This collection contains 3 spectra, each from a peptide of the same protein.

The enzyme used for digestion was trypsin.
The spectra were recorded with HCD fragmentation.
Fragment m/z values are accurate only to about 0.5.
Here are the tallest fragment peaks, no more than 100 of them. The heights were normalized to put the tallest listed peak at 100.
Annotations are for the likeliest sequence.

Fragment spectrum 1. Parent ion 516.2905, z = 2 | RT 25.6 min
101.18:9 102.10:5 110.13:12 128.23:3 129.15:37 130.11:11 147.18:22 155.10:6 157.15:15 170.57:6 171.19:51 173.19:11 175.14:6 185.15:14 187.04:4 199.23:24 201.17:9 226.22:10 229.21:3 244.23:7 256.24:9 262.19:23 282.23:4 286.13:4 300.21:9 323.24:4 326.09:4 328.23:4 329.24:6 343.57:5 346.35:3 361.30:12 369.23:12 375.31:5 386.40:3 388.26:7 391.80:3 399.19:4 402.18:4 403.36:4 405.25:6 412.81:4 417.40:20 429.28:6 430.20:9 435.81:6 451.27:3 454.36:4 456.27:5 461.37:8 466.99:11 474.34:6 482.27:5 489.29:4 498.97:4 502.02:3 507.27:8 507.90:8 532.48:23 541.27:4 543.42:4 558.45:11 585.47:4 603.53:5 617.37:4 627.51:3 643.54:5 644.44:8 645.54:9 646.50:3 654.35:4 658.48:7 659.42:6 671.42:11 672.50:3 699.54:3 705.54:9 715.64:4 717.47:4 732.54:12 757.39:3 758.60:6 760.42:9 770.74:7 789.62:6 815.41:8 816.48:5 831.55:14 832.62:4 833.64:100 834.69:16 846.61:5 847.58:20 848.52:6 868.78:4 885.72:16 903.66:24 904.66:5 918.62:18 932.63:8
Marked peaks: y1 +K = 147.18 | y2 +D = 262.19 | y3 +V = 361.30 | y4 +L = 474.34 | y6 +GI = 644.44 | y8 +SD = 846.61 | y9 +G = 903.66 | b4 = 388.26 | b6 +GI = 558.45 | b7 +L = 671.42 | y1-H2O = 129.15 | y2-H2O = 244.23 | b3-NH3 = 256.24 | b6-NH3 = 541.27 | b7-NH3 = 654.35 | a1 = 101.18 | b7 13C = 672.50 | y9 13C = 904.66
Interpretation: KGSDGILVDK
Conf.: secure, 99%

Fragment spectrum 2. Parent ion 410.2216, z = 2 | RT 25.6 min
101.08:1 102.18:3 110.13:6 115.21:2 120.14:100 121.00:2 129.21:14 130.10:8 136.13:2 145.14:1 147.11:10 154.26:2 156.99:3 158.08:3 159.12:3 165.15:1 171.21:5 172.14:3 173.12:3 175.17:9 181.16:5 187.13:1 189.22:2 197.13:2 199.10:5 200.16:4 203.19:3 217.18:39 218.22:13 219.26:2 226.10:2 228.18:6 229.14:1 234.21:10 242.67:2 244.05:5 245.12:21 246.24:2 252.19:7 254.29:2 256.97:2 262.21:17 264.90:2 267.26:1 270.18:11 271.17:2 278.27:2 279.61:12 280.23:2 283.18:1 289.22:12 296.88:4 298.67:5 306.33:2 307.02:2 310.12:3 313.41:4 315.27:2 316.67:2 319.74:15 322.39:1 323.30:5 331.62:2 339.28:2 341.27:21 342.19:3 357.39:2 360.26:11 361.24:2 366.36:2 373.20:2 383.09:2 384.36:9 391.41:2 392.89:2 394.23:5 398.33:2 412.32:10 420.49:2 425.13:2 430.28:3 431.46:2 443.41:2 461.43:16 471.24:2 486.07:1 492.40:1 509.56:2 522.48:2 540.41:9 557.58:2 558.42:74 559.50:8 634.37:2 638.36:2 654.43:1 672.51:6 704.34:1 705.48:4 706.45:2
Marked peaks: y1 +K = 147.11 | y2 +A = 218.22 | y3 +A = 289.22 | y4 +A = 360.26 | y5 +T = 461.43 | y6 +P = 558.42 | y7 +N = 672.51 | b2 +FN = 262.21 | y1-H2O = 129.21 | y6-H2O = 540.41 | b2-NH3 = 245.12 | b3-H2O = 341.27 | a2 = 234.21 | y4 13C = 361.24 | y6 13C = 559.50
Interpretation: FNPTAAAK
Conf.: secure, 99%

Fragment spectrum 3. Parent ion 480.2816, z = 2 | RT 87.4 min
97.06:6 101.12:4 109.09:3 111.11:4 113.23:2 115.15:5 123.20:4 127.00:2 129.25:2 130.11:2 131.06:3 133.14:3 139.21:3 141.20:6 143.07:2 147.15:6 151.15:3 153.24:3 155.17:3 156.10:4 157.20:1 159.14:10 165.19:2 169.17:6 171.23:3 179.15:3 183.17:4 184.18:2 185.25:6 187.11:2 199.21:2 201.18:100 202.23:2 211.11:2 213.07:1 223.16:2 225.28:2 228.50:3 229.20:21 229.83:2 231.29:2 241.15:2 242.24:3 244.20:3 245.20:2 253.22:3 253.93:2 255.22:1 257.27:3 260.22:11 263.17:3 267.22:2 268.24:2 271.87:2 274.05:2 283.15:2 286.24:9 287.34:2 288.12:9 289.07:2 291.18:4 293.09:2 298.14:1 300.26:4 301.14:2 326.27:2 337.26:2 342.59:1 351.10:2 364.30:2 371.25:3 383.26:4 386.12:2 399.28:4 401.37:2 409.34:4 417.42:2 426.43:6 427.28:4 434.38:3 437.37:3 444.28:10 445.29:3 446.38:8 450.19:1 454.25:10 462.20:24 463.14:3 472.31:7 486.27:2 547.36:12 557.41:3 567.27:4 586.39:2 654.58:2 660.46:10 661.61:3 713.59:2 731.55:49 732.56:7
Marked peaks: y1 +K = 147.15 | y2 +I = 260.22 | y3 +W = 446.38 | y4 +T = 547.36 | y5 +L = 660.46 | y6 +A = 731.55 | b2 +DI = 229.20 | b3 +A = 300.26 | y2-H2O = 242.24 | a2 = 201.18 | immonium W = 159.14 | y5 13C = 661.61 | y6 13C = 732.56
Interpretation: DIALTWIK
Conf.: secure, 99%

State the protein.
Probable ABC transporter-binding protein DR_1571 (DR_1571, Q9RU24).

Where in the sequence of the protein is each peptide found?
FNPTAAAK (378-385), KGSDGILVDK (395-404), DIALTWIK (586-593).

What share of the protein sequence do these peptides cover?
The protein has 594 residues and they cover 26 of them (4%).